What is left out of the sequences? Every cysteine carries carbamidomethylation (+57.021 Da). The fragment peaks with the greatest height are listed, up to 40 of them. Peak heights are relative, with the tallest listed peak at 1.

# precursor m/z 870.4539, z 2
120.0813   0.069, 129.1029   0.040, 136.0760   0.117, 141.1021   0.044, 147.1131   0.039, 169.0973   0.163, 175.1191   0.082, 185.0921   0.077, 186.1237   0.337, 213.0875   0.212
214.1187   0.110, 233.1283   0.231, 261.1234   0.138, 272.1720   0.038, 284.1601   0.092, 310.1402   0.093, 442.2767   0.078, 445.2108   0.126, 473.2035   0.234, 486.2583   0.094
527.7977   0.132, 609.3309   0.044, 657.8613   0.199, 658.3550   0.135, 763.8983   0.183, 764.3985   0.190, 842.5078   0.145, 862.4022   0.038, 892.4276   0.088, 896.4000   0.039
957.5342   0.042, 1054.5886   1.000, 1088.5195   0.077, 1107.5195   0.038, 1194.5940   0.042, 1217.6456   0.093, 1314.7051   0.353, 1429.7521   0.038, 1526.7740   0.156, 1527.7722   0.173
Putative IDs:
#1 NVPDPYPDSTLVGLPR - firm
Chemical formula: C78H122N20O25
Share of listed intensity explained: 79%
Backbone bonds with an ion: 9 of 15
Protein: G patch domain-containing protein 1 (GPATCH1, Q9BRR8)
Position in protein: 624-639
Species: Homo sapiens
Annotation:
136.08 → Y immonium
175.12 → y1+
185.09 → int(PD-CO)
186.12 → a2+
213.09 → int(PD)
214.12 → b2+
233.13 → int(PY-CO)
261.12 → int(PY)
272.17 → y2+
310.14 → int(PDP)
442.28 → y4+
473.20 → int(PDPY)
527.80 → y10++
609.33 → y11++
657.86 → y12++
763.90 → y14++
764.40 → y14++ isotope
842.51 → y8+
957.53 → y9+
1054.59 → y10+
1217.65 → y11+
1314.71 → y12+
1526.77 → y14+
1527.77 → y14+ isotope

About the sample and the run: Sample origin: Homo sapiens. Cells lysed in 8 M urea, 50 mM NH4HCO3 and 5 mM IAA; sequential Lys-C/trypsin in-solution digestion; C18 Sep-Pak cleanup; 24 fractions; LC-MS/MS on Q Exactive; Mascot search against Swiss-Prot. The sample: run type: fraction series; strain: Hep3B; material: cells; health: hepatocellular carcinoma; method: Q Exactive, data-dependent LC-MS/MS; fraction: fraction 4. Fragment ions were generated by HCD.